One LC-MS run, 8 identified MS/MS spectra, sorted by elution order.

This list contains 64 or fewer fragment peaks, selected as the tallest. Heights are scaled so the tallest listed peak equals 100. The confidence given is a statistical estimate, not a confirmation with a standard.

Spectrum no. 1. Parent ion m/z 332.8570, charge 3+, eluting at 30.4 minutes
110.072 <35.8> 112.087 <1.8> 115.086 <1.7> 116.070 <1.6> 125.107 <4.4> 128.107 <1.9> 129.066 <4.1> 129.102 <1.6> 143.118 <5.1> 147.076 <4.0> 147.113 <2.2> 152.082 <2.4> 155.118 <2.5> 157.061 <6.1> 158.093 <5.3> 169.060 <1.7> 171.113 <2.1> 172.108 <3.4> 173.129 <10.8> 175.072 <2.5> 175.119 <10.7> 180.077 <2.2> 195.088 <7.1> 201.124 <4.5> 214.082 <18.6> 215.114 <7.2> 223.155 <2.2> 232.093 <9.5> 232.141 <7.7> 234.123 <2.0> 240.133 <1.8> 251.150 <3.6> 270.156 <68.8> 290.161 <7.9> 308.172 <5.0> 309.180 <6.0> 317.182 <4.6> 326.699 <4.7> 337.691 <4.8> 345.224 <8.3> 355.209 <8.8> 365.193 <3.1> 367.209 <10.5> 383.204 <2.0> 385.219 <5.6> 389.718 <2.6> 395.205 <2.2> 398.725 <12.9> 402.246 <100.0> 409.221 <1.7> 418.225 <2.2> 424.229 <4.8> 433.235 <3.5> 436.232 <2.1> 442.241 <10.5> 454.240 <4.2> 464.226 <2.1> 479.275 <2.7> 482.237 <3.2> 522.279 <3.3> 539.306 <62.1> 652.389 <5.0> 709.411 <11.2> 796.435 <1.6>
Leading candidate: LSSGLHGLGR [0.99]
Fragment assignments: 110.07 -> imm. H; 112.09 -> imm. R-NH3; 143.12 -> internal GL-CO; 147.08 -> internal SS-CO; 157.06 -> internal SS-H2O; 158.09 -> y1-NH3; 171.11 -> internal GL; 173.13 -> a2; 175.07 -> internal SS; 175.12 -> y1; 195.09 -> internal HG; 201.12 -> b2; 214.08 -> internal SSG-H2O; 215.11 -> y2-NH3; 223.16 -> internal LH-CO; 232.09 -> internal SSG; 232.14 -> y2; 251.15 -> internal LH; 270.16 -> y5²⁺; 308.17 -> internal GLH; 326.70 -> y6²⁺; 345.22 -> y3; 355.21 -> y7²⁺; 365.19 -> internal GLHG; 385.22 -> y4-NH3; 389.72 -> y8-H2O²⁺; 395.21 -> internal SGLH; 398.73 -> y8²⁺; 402.25 -> y4; 433.24 -> y9-H2O²⁺; 442.24 -> y9²⁺; 522.28 -> y5-NH3; 539.31 -> y5; 652.39 -> y6; 709.41 -> y7; 796.44 -> y8

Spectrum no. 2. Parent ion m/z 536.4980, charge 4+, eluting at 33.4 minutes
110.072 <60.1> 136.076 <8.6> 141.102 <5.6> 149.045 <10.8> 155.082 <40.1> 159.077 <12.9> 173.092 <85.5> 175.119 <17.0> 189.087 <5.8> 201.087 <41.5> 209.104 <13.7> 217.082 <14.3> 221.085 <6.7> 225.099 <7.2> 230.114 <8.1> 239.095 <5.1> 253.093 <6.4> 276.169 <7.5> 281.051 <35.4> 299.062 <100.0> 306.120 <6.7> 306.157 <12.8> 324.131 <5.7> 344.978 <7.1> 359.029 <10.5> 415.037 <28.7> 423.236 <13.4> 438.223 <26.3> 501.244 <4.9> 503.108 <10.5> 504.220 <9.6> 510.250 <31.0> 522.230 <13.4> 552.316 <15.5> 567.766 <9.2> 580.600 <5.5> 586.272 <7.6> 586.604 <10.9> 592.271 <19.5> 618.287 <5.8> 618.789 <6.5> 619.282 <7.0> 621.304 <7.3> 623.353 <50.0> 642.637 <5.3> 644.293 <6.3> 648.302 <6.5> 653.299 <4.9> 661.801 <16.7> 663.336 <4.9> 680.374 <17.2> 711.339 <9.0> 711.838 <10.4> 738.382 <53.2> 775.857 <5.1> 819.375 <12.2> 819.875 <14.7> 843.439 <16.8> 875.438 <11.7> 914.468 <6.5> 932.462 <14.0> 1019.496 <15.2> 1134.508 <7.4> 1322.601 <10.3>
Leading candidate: AEPAHSEVSTDSGHDSLFTR [0.99]
Fragment assignments: 110.07 -> imm. H; 173.09 -> a2; 175.12 -> y1; 189.09 -> internal ST; 201.09 -> b2; 209.10 -> internal AH; 217.08 -> internal SE; 225.10 -> internal HS; 253.09 -> internal HD; 276.17 -> y2; 306.16 -> internal PAH; 423.24 -> y3; 438.22 -> y7²⁺; 501.24 -> y9-H2O²⁺; 510.25 -> y9²⁺; 522.23 -> internal PAHSE; 567.77 -> y10²⁺; 592.27 -> y16³⁺; 618.29 -> y11²⁺; 618.79 -> y11²⁺ M+1; 621.30 -> internal PAHSEV; 623.35 -> y5; 648.30 -> y18³⁺; 661.80 -> y12²⁺; 711.34 -> y13²⁺; 711.84 -> y13²⁺ M+1; 738.38 -> y6; 775.86 -> y14²⁺; 819.38 -> y15²⁺; 819.88 -> y15²⁺ M+1; 875.44 -> y7; 932.46 -> y8; 1019.50 -> y9; 1322.60 -> y12

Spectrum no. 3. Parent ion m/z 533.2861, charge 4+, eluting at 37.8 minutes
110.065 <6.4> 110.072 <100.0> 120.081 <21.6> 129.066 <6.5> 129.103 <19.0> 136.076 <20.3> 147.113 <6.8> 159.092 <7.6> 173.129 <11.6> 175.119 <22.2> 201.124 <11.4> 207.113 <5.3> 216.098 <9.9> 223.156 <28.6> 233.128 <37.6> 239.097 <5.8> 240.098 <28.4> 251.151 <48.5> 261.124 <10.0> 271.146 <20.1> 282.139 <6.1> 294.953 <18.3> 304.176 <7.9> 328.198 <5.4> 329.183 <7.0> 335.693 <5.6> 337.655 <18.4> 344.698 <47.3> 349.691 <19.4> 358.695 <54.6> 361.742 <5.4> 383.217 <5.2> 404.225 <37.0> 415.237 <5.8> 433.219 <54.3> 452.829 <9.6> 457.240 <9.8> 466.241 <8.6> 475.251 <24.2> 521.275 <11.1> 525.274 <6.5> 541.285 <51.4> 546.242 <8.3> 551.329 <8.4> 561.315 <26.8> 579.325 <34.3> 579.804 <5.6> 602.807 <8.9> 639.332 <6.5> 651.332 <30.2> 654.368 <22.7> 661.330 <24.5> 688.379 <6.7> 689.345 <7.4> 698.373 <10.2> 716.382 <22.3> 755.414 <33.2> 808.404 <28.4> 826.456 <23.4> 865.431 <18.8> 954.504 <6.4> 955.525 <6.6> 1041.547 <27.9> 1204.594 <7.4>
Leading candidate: HLALGSHLPYSQATLHGTAR [0.99]
Fragment assignments: 110.07 -> imm. H; 136.08 -> imm. Y; 175.12 -> y1; 216.10 -> internal SQ; 223.16 -> a2; 233.13 -> internal PY-CO; 251.15 -> b2; 261.12 -> internal PY; 271.15 -> y5²⁺; 304.18 -> b3-H2O; 329.18 -> internal ALGS; 349.69 -> b7-H2O²⁺; 358.70 -> b7²⁺; 404.23 -> y4; 415.24 -> b8²⁺; 521.28 -> y10²⁺; 541.29 -> y5; 551.33 -> a6; 561.32 -> b6-H2O; 579.33 -> b6; 579.80 -> b11-H2O²⁺; 602.81 -> y11²⁺; 651.33 -> y12²⁺; 654.37 -> y6; 698.37 -> b7-H2O; 716.38 -> b7; 755.41 -> y7; 826.46 -> y8; 954.50 -> y9; 1041.55 -> y10; 1204.59 -> y11

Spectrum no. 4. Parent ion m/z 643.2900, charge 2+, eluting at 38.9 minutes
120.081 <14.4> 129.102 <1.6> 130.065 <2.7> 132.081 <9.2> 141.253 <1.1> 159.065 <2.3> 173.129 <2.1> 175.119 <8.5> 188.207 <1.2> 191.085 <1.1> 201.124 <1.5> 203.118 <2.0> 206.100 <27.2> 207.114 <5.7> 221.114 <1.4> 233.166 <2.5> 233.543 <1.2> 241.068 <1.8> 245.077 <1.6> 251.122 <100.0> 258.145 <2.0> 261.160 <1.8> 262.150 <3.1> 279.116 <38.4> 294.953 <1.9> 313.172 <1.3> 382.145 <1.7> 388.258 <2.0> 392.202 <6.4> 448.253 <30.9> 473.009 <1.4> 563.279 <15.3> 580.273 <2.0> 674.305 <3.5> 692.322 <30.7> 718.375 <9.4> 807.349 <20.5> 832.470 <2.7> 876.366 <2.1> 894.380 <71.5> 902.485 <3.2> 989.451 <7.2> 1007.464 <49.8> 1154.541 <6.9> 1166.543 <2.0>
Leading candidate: MFLSDEDSVSR [0.99]
Fragment assignments: 120.08 -> imm. F; 173.13 -> internal LS-CO; 175.12 -> y1; 201.12 -> internal LS; 233.17 -> internal FL-CO; 245.08 -> internal DE; 251.12 -> a2; 261.16 -> internal FL; 262.15 -> y2; 279.12 -> b2; 392.20 -> b3; 448.25 -> y4; 563.28 -> y5; 674.31 -> y6-H2O; 692.32 -> y6; 807.35 -> y7; 876.37 -> y8-H2O; 894.38 -> y8; 989.45 -> y9-H2O; 1007.46 -> y9; 1154.54 -> y10

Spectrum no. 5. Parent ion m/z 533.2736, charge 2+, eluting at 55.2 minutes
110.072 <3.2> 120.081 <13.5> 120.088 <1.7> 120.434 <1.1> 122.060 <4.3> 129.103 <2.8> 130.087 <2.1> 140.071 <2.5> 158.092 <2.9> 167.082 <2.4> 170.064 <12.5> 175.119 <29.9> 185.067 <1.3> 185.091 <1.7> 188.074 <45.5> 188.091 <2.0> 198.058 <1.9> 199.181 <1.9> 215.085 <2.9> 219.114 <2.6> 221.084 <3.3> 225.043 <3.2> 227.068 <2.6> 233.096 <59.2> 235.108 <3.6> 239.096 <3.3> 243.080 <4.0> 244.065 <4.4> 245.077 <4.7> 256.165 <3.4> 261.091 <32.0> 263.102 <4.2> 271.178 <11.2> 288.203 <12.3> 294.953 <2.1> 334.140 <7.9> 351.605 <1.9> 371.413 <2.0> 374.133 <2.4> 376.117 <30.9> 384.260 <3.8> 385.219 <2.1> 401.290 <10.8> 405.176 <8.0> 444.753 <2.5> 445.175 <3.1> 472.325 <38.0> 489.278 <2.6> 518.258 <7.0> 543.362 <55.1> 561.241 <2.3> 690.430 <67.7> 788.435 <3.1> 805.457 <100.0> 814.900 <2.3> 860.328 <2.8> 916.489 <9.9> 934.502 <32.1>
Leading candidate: MEDFAALLR [0.99]
Fragment assignments: 120.08 -> imm. F; 158.09 -> y1-NH3; 175.12 -> y1; 219.11 -> internal FA; 227.07 -> internal ED-H2O; 233.10 -> a2; 235.11 -> internal DF-CO; 243.08 -> b2-H2O; 245.08 -> internal ED; 256.17 -> internal AAL; 261.09 -> b2; 263.10 -> internal DF; 271.18 -> y2-NH3; 288.20 -> y2; 334.14 -> internal DFA; 376.12 -> b3; 384.26 -> y3-NH3; 401.29 -> y3; 405.18 -> internal DFAA; 472.33 -> y4; 543.36 -> y5; 690.43 -> y6; 788.44 -> y7-NH3; 805.46 -> y7; 916.49 -> y8-H2O; 934.50 -> y8

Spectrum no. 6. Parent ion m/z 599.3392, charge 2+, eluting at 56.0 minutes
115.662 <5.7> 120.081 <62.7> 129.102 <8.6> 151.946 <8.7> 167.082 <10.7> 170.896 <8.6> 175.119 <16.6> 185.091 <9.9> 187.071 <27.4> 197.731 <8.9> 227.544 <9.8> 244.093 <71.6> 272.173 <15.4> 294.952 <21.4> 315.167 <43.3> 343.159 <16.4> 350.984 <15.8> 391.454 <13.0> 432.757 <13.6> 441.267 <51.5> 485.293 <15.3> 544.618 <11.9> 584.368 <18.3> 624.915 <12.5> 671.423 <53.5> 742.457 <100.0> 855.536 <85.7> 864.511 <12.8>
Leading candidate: WRLAWGRPR [0.90]
Fragment assignments: 175.12 -> y1; 272.17 -> y2; 485.29 -> y4

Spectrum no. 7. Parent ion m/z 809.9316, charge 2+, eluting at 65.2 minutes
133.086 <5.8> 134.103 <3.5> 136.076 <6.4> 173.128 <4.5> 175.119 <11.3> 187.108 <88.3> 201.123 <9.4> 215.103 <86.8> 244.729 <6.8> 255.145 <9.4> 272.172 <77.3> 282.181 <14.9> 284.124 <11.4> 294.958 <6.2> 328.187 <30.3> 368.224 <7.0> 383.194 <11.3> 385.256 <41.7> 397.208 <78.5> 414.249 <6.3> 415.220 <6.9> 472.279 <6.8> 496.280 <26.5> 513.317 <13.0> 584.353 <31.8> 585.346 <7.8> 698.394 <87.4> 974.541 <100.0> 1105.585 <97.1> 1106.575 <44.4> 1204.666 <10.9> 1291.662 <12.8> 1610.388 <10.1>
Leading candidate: DVLSVMYINAQLPR [0.99]
Fragment assignments: 136.08 -> imm. Y; 173.13 -> internal LS-CO; 175.12 -> y1; 187.11 -> a2; 201.12 -> internal LS; 215.10 -> b2; 255.15 -> y2-NH3; 272.17 -> y2; 328.19 -> b3; 385.26 -> y3; 397.21 -> b4-H2O; 415.22 -> b4; 496.28 -> b5-H2O; 513.32 -> y4; 584.35 -> y5; 698.39 -> y6; 974.54 -> y8; 1105.59 -> y9

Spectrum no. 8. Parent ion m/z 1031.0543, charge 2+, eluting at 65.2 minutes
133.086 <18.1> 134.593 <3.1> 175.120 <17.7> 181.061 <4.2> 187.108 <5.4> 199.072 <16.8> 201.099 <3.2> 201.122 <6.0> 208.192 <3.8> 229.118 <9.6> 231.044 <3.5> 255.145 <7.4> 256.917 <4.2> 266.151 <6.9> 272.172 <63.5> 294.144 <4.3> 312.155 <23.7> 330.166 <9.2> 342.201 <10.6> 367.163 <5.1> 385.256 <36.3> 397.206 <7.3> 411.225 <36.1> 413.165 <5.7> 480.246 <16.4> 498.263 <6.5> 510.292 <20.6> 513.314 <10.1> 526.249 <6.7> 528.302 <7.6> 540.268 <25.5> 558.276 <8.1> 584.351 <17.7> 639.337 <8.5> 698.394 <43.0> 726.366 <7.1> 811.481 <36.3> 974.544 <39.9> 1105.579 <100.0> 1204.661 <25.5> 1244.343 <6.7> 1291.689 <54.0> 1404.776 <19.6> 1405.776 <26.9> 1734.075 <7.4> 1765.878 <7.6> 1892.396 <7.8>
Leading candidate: ESILDVLSVMYINAQLPR [0.99]
Fragment assignments: 175.12 -> y1; 187.11 -> internal SV; 199.07 -> b2-H2O; 201.12 -> internal SI; 229.12 -> internal LD; 255.15 -> y2-NH3; 272.17 -> y2; 312.16 -> b3-H2O; 330.17 -> b3; 342.20 -> internal ILD; 385.26 -> y3; 513.31 -> y4; 540.27 -> b5-H2O; 558.28 -> b5; 584.35 -> y5; 639.34 -> b6-H2O; 698.39 -> y6; 811.48 -> y7; 974.54 -> y8; 1105.58 -> y9; 1204.66 -> y10; 1291.69 -> y11; 1404.78 -> y12; 1405.78 -> y12 M+1

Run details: The sample originates from Homo sapiens. Fragmentation was carried out by HCD.